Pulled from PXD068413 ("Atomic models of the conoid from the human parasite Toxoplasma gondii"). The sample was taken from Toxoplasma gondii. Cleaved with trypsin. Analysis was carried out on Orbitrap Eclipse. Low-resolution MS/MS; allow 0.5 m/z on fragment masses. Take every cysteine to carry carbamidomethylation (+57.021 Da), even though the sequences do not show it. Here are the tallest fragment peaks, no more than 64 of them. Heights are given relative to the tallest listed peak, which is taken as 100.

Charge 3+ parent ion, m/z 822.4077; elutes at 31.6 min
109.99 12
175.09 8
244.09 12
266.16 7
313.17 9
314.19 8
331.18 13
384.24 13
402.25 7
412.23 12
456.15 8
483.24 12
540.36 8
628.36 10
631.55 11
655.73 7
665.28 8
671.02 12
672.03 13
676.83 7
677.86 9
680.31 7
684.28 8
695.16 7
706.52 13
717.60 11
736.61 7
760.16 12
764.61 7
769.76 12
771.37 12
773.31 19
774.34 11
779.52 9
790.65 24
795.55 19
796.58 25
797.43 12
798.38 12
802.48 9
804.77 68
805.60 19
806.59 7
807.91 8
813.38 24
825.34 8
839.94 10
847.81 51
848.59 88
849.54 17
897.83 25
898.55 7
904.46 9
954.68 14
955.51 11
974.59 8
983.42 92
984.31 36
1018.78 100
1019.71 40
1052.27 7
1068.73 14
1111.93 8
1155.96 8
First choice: AGDSVAGNVSPVAPSPSSGTGQNRPR [0.90]
Molecular formula: C100H165N35O38 | Intensity explained: 45% | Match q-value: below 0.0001 | Protein: Uncharacterized protein (TGME49_209500, S8GKG9) | Residues: 1243-1268 | Residues the ladder does not order: A1-D3, P11-V12, P14-G21, Q22-P25
Peak annotations: 1018.78 y21++ | 983.42 y20++ | 804.77 y16++ | 847.81 y17++ | 897.83 y18++ | 795.55 y16-H2O++ | 954.68 y19++ | 706.52 y14++ | 331.18 b4+ | 671.02 y13++ | 483.24 b6-H2O+ | 771.37 b9+ | 412.23 b5-H2O+ | 244.09 b3+ | 313.17 b4-H2O+ | 175.09 y1+ | 1111.93 y23++ | 540.36 b7-H2O+ | 898.55 b21++ | 402.25 a5+